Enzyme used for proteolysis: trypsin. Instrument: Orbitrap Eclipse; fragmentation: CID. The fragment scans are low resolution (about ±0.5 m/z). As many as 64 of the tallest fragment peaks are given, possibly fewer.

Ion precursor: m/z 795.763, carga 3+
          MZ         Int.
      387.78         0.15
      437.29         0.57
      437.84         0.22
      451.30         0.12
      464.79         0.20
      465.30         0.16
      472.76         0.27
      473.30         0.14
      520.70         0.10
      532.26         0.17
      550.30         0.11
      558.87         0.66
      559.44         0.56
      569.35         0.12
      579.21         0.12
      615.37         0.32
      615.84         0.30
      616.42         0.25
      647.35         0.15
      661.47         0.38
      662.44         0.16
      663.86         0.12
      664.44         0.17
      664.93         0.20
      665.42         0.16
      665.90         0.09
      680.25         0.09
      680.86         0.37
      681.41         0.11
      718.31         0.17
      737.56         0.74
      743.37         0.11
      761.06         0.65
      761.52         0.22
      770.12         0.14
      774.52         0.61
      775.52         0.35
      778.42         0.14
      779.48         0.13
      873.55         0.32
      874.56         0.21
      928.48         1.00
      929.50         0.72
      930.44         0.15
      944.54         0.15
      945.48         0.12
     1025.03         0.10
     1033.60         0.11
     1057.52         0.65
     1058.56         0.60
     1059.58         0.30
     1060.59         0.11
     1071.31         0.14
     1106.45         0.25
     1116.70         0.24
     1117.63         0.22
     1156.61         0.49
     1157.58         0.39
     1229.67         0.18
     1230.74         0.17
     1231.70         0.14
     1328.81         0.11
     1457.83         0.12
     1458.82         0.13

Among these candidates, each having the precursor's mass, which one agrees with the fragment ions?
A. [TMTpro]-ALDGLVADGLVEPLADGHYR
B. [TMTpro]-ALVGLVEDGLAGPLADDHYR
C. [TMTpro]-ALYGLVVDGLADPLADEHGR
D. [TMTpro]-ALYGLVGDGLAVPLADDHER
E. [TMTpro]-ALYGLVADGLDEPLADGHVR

Candidate A, [TMTpro]-ALDGLVADGLVEPLADGHYR. Matching the b and y ions to the spectrum gives 20 for A, 2 for B, 1 for C, 1 for D and 1 for E.

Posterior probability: 0.99
Assignments: 464.79 -> y8++ | 532.26 -> y4 | 558.87 -> b9++ | 615.37 -> b10++ | 647.35 -> y5 | 661.47 -> b4 | 662.44 -> b4 isotope | 663.86 -> y12++ | 664.93 -> b11++ | 718.31 -> y6 | 774.52 -> b5 | 775.52 -> b5 isotope | 778.42 -> b13++ | 873.55 -> b6 | 874.56 -> b6 isotope | 928.48 -> y8 | 929.50 -> y8 isotope | 944.54 -> b7 | 1057.52 -> y9 | 1106.45 -> b19++ | 1116.70 -> b9 | 1156.61 -> y10 | 1157.58 -> y10 isotope | 1229.67 -> b10 | 1230.74 -> b10 isotope | 1328.81 -> b11 | 1457.83 -> b12 | 1458.82 -> b12 isotope